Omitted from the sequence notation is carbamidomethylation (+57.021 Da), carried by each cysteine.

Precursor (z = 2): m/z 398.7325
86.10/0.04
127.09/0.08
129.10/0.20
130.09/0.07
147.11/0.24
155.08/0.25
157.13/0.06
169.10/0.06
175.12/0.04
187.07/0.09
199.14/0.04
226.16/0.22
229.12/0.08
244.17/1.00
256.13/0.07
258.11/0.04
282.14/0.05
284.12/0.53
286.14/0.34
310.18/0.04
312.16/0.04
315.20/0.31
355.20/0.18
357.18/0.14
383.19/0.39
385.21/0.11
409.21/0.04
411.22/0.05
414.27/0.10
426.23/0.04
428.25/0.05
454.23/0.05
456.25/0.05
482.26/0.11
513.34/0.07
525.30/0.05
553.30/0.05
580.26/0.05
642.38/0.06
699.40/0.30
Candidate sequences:
- PGEVVAPK: 0.99
Modifications: none
Molecular formula: C36H61N9O11
Theoretical neutral mass: 795.4491 Da
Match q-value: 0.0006
Organism: Mus musculus
Specificity: one end was not made by the enzyme
Residues the ladder does not order: none
Assignments: 244.17 is y2; 284.12 is b3; 383.19 is b4; 286.14 is int. GEV; 315.20 is y3; 699.40 is y7; 155.08 is b2; 147.11 is y1; 226.16 is y2-H2O; 129.10 is y1-H2O; 355.20 is a4; 482.26 is b5; 385.21 is int. GEVV; 414.27 is y4; 187.07 is int. GE; 127.09 is a2; 229.12 is int. EV; 256.13 is a3; 130.09 is y1-NH3; 513.34 is y5; 169.10 is int. AP; 642.38 is y6; 525.30 is a6; 553.30 is b6; 199.14 is int. VV

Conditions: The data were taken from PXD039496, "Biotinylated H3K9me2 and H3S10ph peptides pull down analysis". In terms of species, the sample is from Mus musculus. Digestion enzyme: trypsin. Analysis was carried out on Orbitrap Fusion Lumos. Note that fragments of known charge are reported as if singly charged.